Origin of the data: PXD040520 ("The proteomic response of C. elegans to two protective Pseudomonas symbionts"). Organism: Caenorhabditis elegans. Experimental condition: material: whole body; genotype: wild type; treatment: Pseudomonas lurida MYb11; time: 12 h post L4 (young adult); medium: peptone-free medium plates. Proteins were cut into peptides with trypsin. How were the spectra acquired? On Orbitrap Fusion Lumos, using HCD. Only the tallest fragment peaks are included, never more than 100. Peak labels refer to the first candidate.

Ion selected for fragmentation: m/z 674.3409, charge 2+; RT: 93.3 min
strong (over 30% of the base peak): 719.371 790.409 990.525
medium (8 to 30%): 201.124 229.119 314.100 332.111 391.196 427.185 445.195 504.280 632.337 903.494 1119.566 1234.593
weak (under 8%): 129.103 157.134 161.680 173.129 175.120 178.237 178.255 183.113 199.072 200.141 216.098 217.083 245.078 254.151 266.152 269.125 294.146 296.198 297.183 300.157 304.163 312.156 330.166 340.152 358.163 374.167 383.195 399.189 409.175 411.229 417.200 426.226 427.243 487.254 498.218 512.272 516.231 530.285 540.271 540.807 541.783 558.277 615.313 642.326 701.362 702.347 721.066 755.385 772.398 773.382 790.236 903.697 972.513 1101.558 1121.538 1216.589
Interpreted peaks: 175.120 y1+, 199.072 int(ES-H2O), 201.124 a2+, 216.098 int(SQ), 217.083 int(ES), 229.119 b2+, 245.078 int(DE), 304.163 y2+, 314.100 int(DES-H2O), 330.166 a3+, 332.111 int(DES), 340.152 b3-H2O+, 358.163 b3+, 374.167 y3-NH3+, 391.196 y3+, 417.200 a4+, 427.185 b4-H2O+, 445.195 b4+, 487.254 y4-NH3+, 504.280 y4+, 530.285 a5+, 540.271 b5-H2O+, 558.277 b5+, 615.313 y5-NH3+, 632.337 y5+, 701.362 y6-H2O+, 702.347 y6-NH3+, 719.371 y6+, 772.398 y7-H2O+, 773.382 y7-NH3+, 790.409 y7+, 903.494 y8+, 972.513 y9-H2O+, 990.525 y9+, 1101.558 y10-H2O+, 1119.566 y10+, 1216.589 y11-H2O+, 1234.593 y11+
Likeliest peptide: IDESIASQLSER
Posterior probability: 99%
Modifications: none | Share of listed intensity explained: 88% | Bonds covered: 11 of 11 | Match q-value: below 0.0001 | Protein match: Eukaryotic translation initiation factor 3 subunit L (eif-3.L, Q95QW0) | Measured neutral mass: 1346.667 Da | Residues whose order the peaks leave open: none